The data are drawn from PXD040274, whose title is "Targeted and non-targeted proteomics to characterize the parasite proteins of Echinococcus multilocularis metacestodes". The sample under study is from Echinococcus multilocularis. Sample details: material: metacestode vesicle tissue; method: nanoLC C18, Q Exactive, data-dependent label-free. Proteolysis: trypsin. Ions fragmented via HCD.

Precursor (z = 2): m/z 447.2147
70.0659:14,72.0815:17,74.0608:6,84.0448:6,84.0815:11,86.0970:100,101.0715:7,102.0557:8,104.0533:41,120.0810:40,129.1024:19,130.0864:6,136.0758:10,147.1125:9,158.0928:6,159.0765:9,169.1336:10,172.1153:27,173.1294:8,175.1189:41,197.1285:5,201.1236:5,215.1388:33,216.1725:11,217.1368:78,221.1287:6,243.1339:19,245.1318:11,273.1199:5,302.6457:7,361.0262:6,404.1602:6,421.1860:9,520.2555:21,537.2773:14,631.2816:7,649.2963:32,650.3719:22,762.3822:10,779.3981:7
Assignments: 72.0815 Imm-V, 84.0448 Imm-E-18, 86.0970 Imm-L/I, 102.0557 Imm-E, 104.0533 Imm-M, 158.0928 y1-17, 175.1189 y1, 215.1388 int LE-28, 217.1368 a2, 243.1339 int LE, 245.1318 b2, 273.1199 y2-17, 404.1602 y3-17, 421.1860 y3, 520.2555 y4, 631.2816 y5-18, 649.2963 y5, 762.3822 y6
Shortlist:
1. MLEVMDR - 98%
Molecular formula: C36H64N10O12S2
Calculated monoisotopic mass: 892.4147 Da
Bond coverage: 5 of 6
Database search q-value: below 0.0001
Source protein: EF hand domain containing protein (EmuJ_001096100, A0A068YIU7)
Position in protein: 828-834
Taxon: Echinococcus multilocularis
Residues the ladder does not order: M5-D6